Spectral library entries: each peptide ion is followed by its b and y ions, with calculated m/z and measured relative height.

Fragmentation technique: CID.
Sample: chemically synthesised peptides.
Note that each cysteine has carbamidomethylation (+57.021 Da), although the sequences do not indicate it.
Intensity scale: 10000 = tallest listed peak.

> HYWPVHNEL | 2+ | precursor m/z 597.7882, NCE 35
1063.474 37 = b8, 1057.510 1534 = y8,
934.432 301 = b7, 894.447 6797 = y7,
820.389 2371 = b6, 708.367 3894 = y6,
683.330 1957 = b5, 611.315 177 = y5,
584.262 102 = b4, 532.241 10000 = b8 2+,
529.259 128 = y8 2+, 512.246 2136 = y4,
487.209 2554 = b3, 467.720 3740 = b7 2+,
447.727 15 = y7 2+, 410.698 1532 = b6 2+,
375.187 538 = y3, 342.169 32 = b5 2+,
306.161 22 = y5 2+, 301.130 5210 = b2,
292.634 15 = b4 2+, 261.145 42 = y2

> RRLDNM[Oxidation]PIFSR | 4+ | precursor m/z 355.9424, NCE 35
802.399 2 = b6, 655.363 12 = b5,
619.356 102 = y5, 580.306 6 = b9 2+,
554.776 8 = y9 2+, 541.320 13 = b4,
522.303 57 = y4, 506.771 762 = b8 2+,
498.234 16 = y8 2+, 450.229 96 = b7 2+,
440.721 22 = y7 2+, 426.294 13 = b3,
422.220 20 = y10 3+, 416.217 11 = b10 3+,
409.219 10000 = y3, 401.703 3237 = b6 2+,
387.206 111 = b9 3+, 383.699 22 = y6 2+,
338.183 5840 = b8 3+, 313.210 19 = b2,
310.182 210 = y5 2+, 300.489 181 = b7 3+,
271.164 157 = b4 2+, 268.138 662 = b6 3+,
262.151 448 = y2, 261.655 4 = y4 2+,
219.126 1 = b5 3+, 205.113 225 = y3 2+,
181.112 5 = b4 3+, 175.119 53 = y1,
157.108 8 = b2 2+

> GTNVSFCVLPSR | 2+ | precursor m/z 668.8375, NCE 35
1178.599 102 = y10, 1162.556 278 = b11,
1075.524 298 = b10, 1064.556 521 = y9,
978.471 6440 = b9, 965.487 4995 = y8,
878.455 2081 = y7, 865.387 1820 = b8,
766.319 346 = b7, 731.387 2056 = y6,
640.327 721 = y11 2+, 606.288 728 = b6,
589.803 1317 = y10 2+, 571.356 945 = y5,
483.247 107 = y8 2+, 472.288 3574 = y4,
459.220 551 = b5, 372.188 1060 = b4,
366.197 28 = y6 2+, 359.204 10000 = y3,
273.119 341 = b3, 262.151 170 = y2

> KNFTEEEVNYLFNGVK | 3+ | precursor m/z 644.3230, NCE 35
1514.716 7 = b12, 1440.701 9 = y12,
1367.648 52 = b11, 1254.564 316 = b10,
1182.615 23 = y10, 1091.500 968 = b9,
1053.573 431 = y9, 977.457 2437 = b8,
954.504 4570 = y8, 901.933 309 = y15 2+,
892.928 4985 = b15 2+, 878.389 4312 = b7,
843.394 620 = b14 2+, 840.461 4109 = y7,
814.883 782 = b13 2+, 771.378 453 = y13 2+,
757.862 1621 = b12 2+, 749.346 1375 = b6,
684.328 4363 = b11 2+, 677.398 9004 = y6,
656.333 172 = y11 2+, 627.786 7847 = b10 2+,
620.304 1854 = b5, 591.811 372 = y10 2+,
564.314 10000 = y5, 546.254 3569 = b9 2+,
527.290 1577 = y9 2+, 491.261 546 = b4,
489.232 2502 = b8 2+, 477.756 2255 = y8 2+,
439.698 790 = b7 2+, 420.734 1306 = y7 2+,
417.246 1421 = y4, 390.214 238 = b3,
375.177 271 = b6 2+, 339.203 504 = y6 2+,
303.203 576 = y3, 282.661 119 = y5 2+,
246.181 247 = y2, 246.134 247 = b4 2+,
243.145 214 = b2, 209.126 41 = y4 2+

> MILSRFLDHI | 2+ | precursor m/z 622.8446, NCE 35
1113.641 548 = y9, 1113.587 548 = b9,
1000.557 1714 = y8, 976.528 4114 = b8,
887.473 914 = y7, 861.502 1655 = b7,
800.441 204 = y6, 748.417 290 = b6,
644.340 302 = y5, 601.349 876 = b5,
557.324 10000 = y9 2+, 557.297 10000 = b9 2+,
500.782 1678 = y8 2+, 497.272 226 = y4,
488.768 85 = b8 2+, 445.248 129 = b4,
444.240 266 = y7 2+, 431.254 45 = b7 2+,
400.724 40 = y6 2+, 384.188 761 = y3,
358.216 166 = b3, 301.178 18 = b5 2+,
269.161 1210 = y2, 245.132 680 = b2

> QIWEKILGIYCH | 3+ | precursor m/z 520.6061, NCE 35
1081.641 17 = b9, 1003.539 6 = y8,
968.556 73 = b8, 911.535 191 = b7,
875.444 338 = y7, 798.451 393 = b6,
762.360 1930 = y6, 716.376 238 = y11 2+,
702.871 95 = b11 2+, 685.367 471 = b5,
659.834 10000 = y10 2+, 649.276 7881 = y5,
622.856 229 = b10 2+, 592.255 1109 = y4,
566.795 911 = y9 2+, 557.272 361 = b4,
541.324 561 = b9 2+, 502.273 3523 = y8 2+,
484.782 751 = b8 2+, 479.171 4187 = y3,
456.271 1458 = b7 2+, 438.226 668 = y7 2+,
428.229 241 = b3, 399.729 249 = b6 2+,
381.684 2793 = y6 2+, 343.187 37 = b5 2+,
325.142 1041 = y5 2+, 316.107 715 = y2,
296.631 477 = y4 2+, 242.150 533 = b2,
240.089 227 = y3 2+, 156.077 254 = y1

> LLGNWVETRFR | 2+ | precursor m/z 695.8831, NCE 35
1277.675 30 = y10, 1216.647 2700 = b10,
1164.591 1080 = y9, 1107.569 182 = y8,
1069.579 2273 = b9, 993.526 684 = y7,
913.478 145 = b8, 812.430 864 = b7,
807.447 2490 = y6, 708.379 1582 = y5,
683.388 1017 = b6, 639.341 4951 = y10 2+,
608.827 277 = b10 2+, 584.319 1375 = b5,
582.799 8101 = y9 2+, 579.336 10000 = y4,
554.288 2030 = y8 2+, 535.293 833 = b9 2+,
497.267 1802 = y7 2+, 478.288 592 = y3,
404.227 449 = y6 2+, 398.240 721 = b4,
322.187 1884 = y2, 284.197 507 = b3,
227.175 1165 = b2

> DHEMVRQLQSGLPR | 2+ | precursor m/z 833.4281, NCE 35
1491.737 31 = b13, 1413.763 6 = y12,
1394.685 227 = b12, 1284.720 6 = y11,
1281.600 37 = b11, 1224.579 22 = b10,
1153.680 8 = y10, 1137.547 96 = b9,
1054.612 17 = y9, 1009.488 53 = b8,
898.510 214 = y8, 896.404 18 = b7,
775.915 10000 = y13 2+, 770.452 125 = y7,
768.346 247 = b6, 746.372 44 = b13 2+,
697.846 33 = b12 2+, 657.368 82 = y6,
642.864 649 = y11 2+, 641.304 67 = b11 2+,
612.245 64 = b5, 577.344 31 = y10 2+,
569.277 29 = b9 2+, 529.309 84 = y5,
527.809 27 = y9 2+, 513.176 68 = b4,
505.248 8 = b8 2+, 449.759 3 = y8 2+,
448.706 8 = b7 2+, 442.277 51 = y4,
385.256 21 = y3, 382.136 90 = b3,
272.172 69 = y2, 253.093 50 = b2

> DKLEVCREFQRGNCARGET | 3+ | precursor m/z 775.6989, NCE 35
1424.634 67 = y12, 1305.626 493 = b10,
1295.591 78 = y11, 1177.567 446 = b9,
1148.523 130 = y10, 1105.531 269 = y18 2+,
1103.516 470 = b18 2+, 1041.484 840 = y17 2+,
1038.994 493 = b17 2+, 1030.499 5476 = b8,
1020.464 1136 = y9, 1010.484 584 = b16 2+,
932.433 2167 = b15 2+, 920.420 1593 = y15 2+,
901.456 1172 = b7, 896.914 518 = b14 2+,
870.886 454 = y14 2+, 864.363 5781 = y8,
816.899 1697 = b13 2+, 807.341 810 = y7,
790.871 693 = y13 2+, 759.878 1554 = b12 2+,
745.355 10000 = b6, 693.298 3819 = y6,
653.316 1384 = b10 2+, 648.299 7560 = y11 2+,
589.287 609 = b9 2+, 585.324 1512 = b5,
574.765 1290 = y10 2+, 533.268 1018 = y5,
510.736 518 = y9 2+, 486.256 902 = b4,
462.231 378 = y4, 451.232 253 = b7 2+,
404.174 100 = y7 2+, 373.181 222 = b6 2+,
357.213 1163 = b3, 347.153 110 = y6 2+,
306.130 55 = y3, 293.166 105 = b5 2+,
267.138 64 = y5 2+, 249.108 112 = y2,
244.129 440 = b2

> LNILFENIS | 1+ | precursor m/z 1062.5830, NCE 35
957.540 10000 = b8, 949.499 17 = y8,
844.456 1442 = b7, 835.456 155 = y7,
730.413 939 = b6, 722.372 188 = y6,
609.288 255 = y5, 601.371 356 = b5,
462.219 41 = y4, 454.302 121 = b4,
341.218 106 = b3, 333.177 4 = y3

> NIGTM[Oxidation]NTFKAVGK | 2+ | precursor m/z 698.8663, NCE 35
1250.620 457 = b12, 1193.598 3301 = b11,
1169.598 3157 = y11, 1112.577 770 = y10,
1094.530 1016 = b10, 1023.493 643 = b9,
1011.529 1273 = y9, 895.398 383 = b8,
864.494 1188 = y8, 750.451 542 = y7,
748.329 294 = b7, 649.403 1543 = y6,
647.282 1914 = b6, 641.845 2612 = y12 2+,
625.814 728 = b12 2+, 597.303 300 = b11 2+,
585.303 10000 = y11 2+, 556.792 963 = y10 2+,
547.769 1469 = b10 2+, 533.239 283 = b5,
512.250 135 = b9 2+, 506.268 217 = y9 2+,
502.335 793 = y5, 386.203 330 = b4,
374.240 1207 = y4, 325.205 106 = y6 2+,
303.203 738 = y3, 285.156 215 = b3,
228.134 483 = b2, 204.134 725 = y2